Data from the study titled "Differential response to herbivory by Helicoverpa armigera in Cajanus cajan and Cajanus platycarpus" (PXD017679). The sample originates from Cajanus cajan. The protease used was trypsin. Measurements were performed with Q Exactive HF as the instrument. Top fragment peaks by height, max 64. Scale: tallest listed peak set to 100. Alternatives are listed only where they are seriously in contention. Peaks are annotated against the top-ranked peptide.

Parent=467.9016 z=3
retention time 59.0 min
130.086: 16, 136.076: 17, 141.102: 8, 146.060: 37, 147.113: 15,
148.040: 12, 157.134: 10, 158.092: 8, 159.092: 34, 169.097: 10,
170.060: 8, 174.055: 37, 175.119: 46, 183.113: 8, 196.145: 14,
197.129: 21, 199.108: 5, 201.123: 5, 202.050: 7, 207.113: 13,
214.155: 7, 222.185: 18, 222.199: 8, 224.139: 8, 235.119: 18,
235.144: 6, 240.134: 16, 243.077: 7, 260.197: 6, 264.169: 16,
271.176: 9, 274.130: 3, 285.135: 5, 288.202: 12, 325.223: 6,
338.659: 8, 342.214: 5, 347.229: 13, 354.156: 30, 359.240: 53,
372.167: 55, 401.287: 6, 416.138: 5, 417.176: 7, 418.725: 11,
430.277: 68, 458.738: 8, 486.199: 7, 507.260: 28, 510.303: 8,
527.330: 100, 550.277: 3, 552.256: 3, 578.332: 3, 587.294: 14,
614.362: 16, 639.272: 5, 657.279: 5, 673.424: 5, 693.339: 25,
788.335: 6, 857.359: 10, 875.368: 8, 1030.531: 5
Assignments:
- 175.119: y1 +R
- 288.202: y2 +I
- 359.240: y3 +A
- 430.277: y4 +A
- 527.330: y5 +P
- 264.169: y5++
- 614.362: y6 +S
- 1030.531: y9 +PTW(+31.99)
- 372.167: b3 +SFH
- 788.335: b6 +PTW(+31.99)
- 875.368: b7 +S
- 158.092: y1-NH3
- 271.176: y2-NH3
- 342.214: y3-NH3
- 510.303: y5-NH3
- 507.260: y9-NH3++
- 354.156: b3-H2O
- 552.256: b5-H2O
- 857.359: b7-H2O
- 207.113: a2
- 141.102: int. PA-CO
- 169.097: int. PA
- 199.108: int. PT
- 235.119: int. HP
- 240.134: int. PAA
- 285.135: int. FH
- 417.176: int. PTW(+31.99)
- 159.092: Imm-W
Best hit: SFHPTW(+31.99)SPAAIR
Probability: 0.90
PTMs: dioxidation on W6
Calculated mass: 1400.6837 Da
Mass error: -0.5 ppm
Intensity explained: 60%
Cleavages seen: 7 of 11
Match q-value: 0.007
Neutral mass: 1400.683 Da
Residues whose order the peaks leave open: S1-H3, P4-W6